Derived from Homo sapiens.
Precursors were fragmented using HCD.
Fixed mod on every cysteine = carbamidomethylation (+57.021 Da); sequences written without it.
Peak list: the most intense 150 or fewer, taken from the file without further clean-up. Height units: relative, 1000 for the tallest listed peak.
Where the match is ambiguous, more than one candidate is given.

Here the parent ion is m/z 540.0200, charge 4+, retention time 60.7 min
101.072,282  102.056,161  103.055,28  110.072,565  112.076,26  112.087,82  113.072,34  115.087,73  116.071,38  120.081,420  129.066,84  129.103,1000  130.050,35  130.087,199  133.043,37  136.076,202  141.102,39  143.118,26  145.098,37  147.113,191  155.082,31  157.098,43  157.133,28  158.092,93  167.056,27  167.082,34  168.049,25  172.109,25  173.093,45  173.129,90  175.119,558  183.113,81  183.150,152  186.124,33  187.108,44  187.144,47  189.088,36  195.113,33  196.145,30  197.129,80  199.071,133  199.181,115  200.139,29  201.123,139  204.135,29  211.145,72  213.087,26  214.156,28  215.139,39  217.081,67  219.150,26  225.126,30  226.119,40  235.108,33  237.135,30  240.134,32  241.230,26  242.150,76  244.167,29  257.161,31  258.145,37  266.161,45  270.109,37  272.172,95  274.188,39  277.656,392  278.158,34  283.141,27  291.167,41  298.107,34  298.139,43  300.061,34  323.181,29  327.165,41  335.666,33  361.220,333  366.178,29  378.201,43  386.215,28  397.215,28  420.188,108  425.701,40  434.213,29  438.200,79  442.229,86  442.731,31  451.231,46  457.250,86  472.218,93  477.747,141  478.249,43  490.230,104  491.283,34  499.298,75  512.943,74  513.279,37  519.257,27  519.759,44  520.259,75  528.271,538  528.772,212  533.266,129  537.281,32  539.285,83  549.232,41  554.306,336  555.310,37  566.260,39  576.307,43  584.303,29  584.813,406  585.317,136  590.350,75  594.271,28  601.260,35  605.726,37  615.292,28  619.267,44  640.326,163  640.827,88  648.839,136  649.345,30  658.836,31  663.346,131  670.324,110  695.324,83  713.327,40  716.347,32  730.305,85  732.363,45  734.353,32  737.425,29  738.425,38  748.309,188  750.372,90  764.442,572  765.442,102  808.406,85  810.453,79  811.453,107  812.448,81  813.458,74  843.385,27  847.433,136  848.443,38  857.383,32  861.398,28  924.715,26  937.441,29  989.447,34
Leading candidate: [Gln->pyro-Glu]-QSKYEELQITAGRHGDSVR
Posterior probability: 99%
Mods: cyclisation to pyroglutamate on the N-terminus | Matched intensity: 41% | Cleavages seen: 15 of 18 | Protein: Keratin, type II cytoskeletal 1 (KRT1, P04264) | Precursor neutral mass: 2156.051 Da | Residues the ladder does not order: Q1-S2, G12-R13, G15-D16
Fragment ions: [(101.072, "imm Q"), (102.056, "imm E"), (110.072, "imm H"), (112.087, "imm R-NH3"), (136.076, "imm Y"), (155.082, "b3-H2O++"), (158.092, "y1-NH3+"), (172.109, "y3-H2O++"), (175.119, "y1+"), (199.071, "b2+"), (257.161, "y2-NH3+"), (274.188, "y2+"), (327.165, "b3+"), (335.666, "y6++"), (361.220, "y3+"), (386.215, "internal-TAGR"), (442.229, "y8++"), (442.731, "y8++ M+1"), (472.218, "b4-H2O+"), (477.747, "y9++"), (478.249, "y9++ M+1"), (490.230, "b4+"), (519.257, "y10-H2O++"), (519.759, "y10-NH3++"), (528.271, "y10++"), (528.772, "y10++ M+1"), (533.266, "y5+"), (576.307, "y11-NH3++"), (584.813, "y11++"), (585.317, "y11++ M+1"), (601.260, "b5-H2O+"), (619.267, "b5+"), (640.326, "y12-NH3++"), (640.827, "y12-NH3++ M+1"), (648.839, "y12++"), (649.345, "y12++ M+1"), (670.324, "y6+"), (730.305, "b6-H2O+"), (748.309, "b6+"), (808.406, "y7-H2O+"), (843.385, "b7-H2O+"), (861.398, "b7+"), (989.447, "b8+")]